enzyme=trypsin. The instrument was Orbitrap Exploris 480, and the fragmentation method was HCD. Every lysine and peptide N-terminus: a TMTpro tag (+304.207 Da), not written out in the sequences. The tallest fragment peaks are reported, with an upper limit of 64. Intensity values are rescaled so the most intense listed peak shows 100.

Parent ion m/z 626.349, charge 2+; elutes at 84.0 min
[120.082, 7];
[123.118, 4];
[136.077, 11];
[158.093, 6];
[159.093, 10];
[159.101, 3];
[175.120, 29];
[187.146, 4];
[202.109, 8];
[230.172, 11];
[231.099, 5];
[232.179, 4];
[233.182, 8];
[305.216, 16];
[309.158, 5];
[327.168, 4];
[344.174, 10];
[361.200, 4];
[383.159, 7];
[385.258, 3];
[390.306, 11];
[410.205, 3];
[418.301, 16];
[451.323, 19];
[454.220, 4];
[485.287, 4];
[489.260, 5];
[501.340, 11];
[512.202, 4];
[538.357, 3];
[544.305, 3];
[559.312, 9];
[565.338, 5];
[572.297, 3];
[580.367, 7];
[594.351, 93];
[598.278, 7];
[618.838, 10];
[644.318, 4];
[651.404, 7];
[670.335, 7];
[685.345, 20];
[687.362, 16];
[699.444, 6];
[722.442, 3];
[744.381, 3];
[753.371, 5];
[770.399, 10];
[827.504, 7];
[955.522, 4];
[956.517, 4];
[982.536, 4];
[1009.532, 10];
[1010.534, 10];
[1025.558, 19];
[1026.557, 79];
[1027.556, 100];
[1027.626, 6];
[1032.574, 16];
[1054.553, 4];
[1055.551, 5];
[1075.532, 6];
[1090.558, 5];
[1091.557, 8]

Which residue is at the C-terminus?
Arginine, written R.

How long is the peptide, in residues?
7 residues in total.

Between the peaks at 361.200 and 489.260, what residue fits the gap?
Here the gap is 128.060, a match for glutamine (Q) with its residue mass of 128.059.

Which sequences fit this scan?
LM[Oxidation]PTQWR, 0.98

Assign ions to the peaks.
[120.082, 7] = ?;
[123.118, 4] = ?;
[136.077, 11] = ?;
[158.093, 6] = y1-NH3;
[159.093, 10] = immonium W;
[159.101, 3] = ?;
[175.120, 29] = y1;
[187.146, 4] = ?;
[202.109, 8] = ?;
[230.172, 11] = ?;
[231.099, 5] = ?;
[232.179, 4] = ?;
[233.182, 8] = ?;
[305.216, 16] = intact tag;
[309.158, 5] = ?;
[327.168, 4] = ?;
[344.174, 10] = y2-NH3;
[361.200, 4] = y2;
[383.159, 7] = ?;
[385.258, 3] = ?;
[390.306, 11] = a1;
[410.205, 3] = ?;
[418.301, 16] = b1;
[451.323, 19] = ?;
[454.220, 4] = ?;
[485.287, 4] = ?;
[489.260, 5] = y3;
[501.340, 11] = b2-CH4SO;
[512.202, 4] = ?;
[538.357, 3] = ?;
[544.305, 3] = ?;
[559.312, 9] = ?;
[565.338, 5] = b2;
[572.297, 3] = y4-H2O;
[580.367, 7] = ?;
[594.351, 93] = prec-CH4SO 2+;
[598.278, 7] = ?;
[618.838, 10] = ?;
[644.318, 4] = ?;
[651.404, 7] = ?;
[670.335, 7] = y5-NH3;
[685.345, 20] = ?;
[687.362, 16] = y5;
[699.444, 6] = b4-CH4SO;
[722.442, 3] = ?;
[744.381, 3] = ?;
[753.371, 5] = ?;
[770.399, 10] = y6-CH4SO;
[827.504, 7] = b5-CH4SO;
[955.522, 4] = ?;
[956.517, 4] = ?;
[982.536, 4] = ?;
[1009.532, 10] = ?;
[1010.534, 10] = ?;
[1025.558, 19] = ?;
[1026.557, 79] = ?;
[1027.556, 100] = ?;
[1027.626, 6] = ?;
[1032.574, 16] = ?;
[1054.553, 4] = ?;
[1055.551, 5] = ?;
[1075.532, 6] = ?;
[1090.558, 5] = ?;
[1091.557, 8] = ?

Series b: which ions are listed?
b1 and b2.

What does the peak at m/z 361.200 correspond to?
At m/z 361.200: y2, corresponding to the last 2 residues (WR), charge 1+.

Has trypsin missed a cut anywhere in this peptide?
Zero.

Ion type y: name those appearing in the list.
y1, y2, y3 and y5.